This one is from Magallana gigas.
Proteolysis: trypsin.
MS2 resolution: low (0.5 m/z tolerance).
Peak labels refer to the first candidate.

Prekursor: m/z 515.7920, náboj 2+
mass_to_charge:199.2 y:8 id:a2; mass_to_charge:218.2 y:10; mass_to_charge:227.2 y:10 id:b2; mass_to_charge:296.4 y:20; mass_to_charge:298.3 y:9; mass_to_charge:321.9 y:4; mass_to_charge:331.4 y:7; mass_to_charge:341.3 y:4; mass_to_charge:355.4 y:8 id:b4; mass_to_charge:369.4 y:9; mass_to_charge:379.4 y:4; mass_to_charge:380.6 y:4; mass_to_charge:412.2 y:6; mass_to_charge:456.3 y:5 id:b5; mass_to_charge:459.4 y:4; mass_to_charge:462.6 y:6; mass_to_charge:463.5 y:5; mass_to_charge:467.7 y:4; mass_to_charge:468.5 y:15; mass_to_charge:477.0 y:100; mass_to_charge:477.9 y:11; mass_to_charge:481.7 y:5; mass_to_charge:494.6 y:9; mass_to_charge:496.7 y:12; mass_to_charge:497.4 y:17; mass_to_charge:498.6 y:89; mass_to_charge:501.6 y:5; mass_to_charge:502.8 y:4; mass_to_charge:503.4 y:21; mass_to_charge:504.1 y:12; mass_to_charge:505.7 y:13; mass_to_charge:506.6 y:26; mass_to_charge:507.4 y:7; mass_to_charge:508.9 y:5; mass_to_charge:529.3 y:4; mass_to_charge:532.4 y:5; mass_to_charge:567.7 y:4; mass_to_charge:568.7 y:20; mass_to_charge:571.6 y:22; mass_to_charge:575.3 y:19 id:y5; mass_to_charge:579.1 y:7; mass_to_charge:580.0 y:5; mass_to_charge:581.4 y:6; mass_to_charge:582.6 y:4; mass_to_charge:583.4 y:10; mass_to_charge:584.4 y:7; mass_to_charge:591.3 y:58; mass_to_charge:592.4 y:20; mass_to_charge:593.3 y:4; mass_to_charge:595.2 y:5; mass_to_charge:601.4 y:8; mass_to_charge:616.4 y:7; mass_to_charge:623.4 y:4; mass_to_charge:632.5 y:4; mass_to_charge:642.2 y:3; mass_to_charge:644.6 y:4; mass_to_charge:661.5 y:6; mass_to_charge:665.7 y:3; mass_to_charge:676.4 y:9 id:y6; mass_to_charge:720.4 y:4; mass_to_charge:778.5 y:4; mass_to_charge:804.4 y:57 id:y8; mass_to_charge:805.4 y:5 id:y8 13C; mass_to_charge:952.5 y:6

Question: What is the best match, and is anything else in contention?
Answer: LLGATAIEDK - 99%

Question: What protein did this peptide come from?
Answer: Phospholipid-transporting ATPase (CGI_10023758, K1QAT2), residues 725 to 734 (other genes whose proteins hold it: 1).

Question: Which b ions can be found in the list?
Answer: b2, b4 and b5.